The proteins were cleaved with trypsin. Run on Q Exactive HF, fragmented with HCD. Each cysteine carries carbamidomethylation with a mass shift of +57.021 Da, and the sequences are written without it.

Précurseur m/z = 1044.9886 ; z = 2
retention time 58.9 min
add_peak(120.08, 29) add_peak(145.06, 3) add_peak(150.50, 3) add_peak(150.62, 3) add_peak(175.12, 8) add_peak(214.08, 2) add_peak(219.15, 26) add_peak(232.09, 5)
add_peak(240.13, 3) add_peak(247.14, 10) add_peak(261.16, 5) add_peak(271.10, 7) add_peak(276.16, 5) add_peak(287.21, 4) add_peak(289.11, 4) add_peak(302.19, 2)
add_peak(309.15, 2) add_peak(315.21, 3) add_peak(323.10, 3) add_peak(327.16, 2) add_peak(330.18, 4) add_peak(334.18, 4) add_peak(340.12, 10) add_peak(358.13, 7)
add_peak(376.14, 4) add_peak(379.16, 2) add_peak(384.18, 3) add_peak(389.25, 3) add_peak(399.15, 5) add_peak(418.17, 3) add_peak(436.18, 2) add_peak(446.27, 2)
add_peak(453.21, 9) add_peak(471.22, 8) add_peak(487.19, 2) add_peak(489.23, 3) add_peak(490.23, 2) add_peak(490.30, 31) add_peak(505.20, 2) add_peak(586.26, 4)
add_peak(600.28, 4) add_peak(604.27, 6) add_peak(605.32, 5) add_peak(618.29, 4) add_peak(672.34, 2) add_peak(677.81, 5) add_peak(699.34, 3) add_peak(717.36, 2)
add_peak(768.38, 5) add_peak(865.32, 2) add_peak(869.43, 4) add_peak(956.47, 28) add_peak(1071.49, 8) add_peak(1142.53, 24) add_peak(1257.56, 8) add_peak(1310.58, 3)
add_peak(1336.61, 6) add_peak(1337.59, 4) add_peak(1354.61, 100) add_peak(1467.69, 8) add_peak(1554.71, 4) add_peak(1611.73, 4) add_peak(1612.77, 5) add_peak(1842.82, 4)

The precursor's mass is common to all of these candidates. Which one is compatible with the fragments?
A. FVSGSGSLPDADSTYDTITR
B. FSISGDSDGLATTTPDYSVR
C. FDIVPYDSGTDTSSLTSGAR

A, which is FVSGSGSLPDADSTYDTITR. Series b and y, matched ions: 19 for A, 1 for B and 3 for C.

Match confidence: 99%
Annotation: 120.08 = immonium F, 145.06 = internal SG, 175.12 = y1, 214.08 = internal SGS-H2O, 219.15 = a2, 232.09 = internal SGS, 247.14 = b2, 276.16 = y2, 289.11 = internal SGSG, 334.18 = b3, 389.25 = y3, 399.15 = internal PDAD, 490.30 = y4, 604.27 = b7-H2O, 605.32 = y5, 677.81 = y12(2+), 717.36 = b8-H2O, 768.38 = y6, 869.43 = y7, 956.47 = y8, 1071.49 = y9, 1142.53 = y10, 1257.56 = y11, 1336.61 = y12-H2O, 1337.59 = y12-NH3, 1354.61 = y12, 1467.69 = y13, 1554.71 = y14, 1611.73 = y15, 1842.82 = y18